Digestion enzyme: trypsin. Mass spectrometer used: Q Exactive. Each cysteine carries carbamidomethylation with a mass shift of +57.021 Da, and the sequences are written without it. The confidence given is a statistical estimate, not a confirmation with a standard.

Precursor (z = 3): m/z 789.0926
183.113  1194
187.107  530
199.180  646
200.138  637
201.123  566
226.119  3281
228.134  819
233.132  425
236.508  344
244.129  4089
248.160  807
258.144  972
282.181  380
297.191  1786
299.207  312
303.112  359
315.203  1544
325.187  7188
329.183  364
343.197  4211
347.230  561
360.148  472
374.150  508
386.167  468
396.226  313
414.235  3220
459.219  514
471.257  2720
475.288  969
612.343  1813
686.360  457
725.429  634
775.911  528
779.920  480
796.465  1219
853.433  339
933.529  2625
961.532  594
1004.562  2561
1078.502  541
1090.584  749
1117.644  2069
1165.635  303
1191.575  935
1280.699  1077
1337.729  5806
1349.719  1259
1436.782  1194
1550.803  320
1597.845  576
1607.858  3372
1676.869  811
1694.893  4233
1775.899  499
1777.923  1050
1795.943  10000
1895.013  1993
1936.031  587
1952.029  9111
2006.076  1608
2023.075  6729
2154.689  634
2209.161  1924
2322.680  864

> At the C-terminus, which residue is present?
The residue is lysine (K).

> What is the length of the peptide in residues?
23 residues in total.

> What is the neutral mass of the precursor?
2364.256 Da, which is the difference m/z − 1.00728 multiplied by 3.

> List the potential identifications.
(carb)-ISVAGVTSGNVGYLAHAIHQVTK
Confidence: highly likely

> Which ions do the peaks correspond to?
1795.943  y17
1952.029  y19
325.187  b3-H2O
2023.075  y20
1337.729  y12
1694.893  y16
343.197  b3
244.129  b2
1607.858  y15
226.119  b2-H2O
414.235  b4
471.257  b5
933.529  y8
1004.562  y9
1117.644  y10
1895.013  y18
2209.161  y22
612.343  y5
315.203  a3
796.465  y7
183.113  internal VT-H2O
1436.782  y13
1280.699  y11
1777.923  y17-H2O
258.144  internal SVA
475.288  y4
228.134  internal QV
1676.869  y16-H2O
248.160  y2
200.138  internal QV-CO
725.429  y6
201.123  internal VT
347.230  y3
187.107  internal SV
360.148  internal TSGN
329.183  internal QVT
396.226  b4-H2O

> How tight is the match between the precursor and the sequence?
Compared with the calculated m/z (789.0923), the error amounts to +0.4 ppm.

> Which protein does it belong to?
Aspartate aminotransferase, mitochondrial (Got2, P00507), residues 408 to 430.

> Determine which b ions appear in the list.
b2, b3, b4 and b5.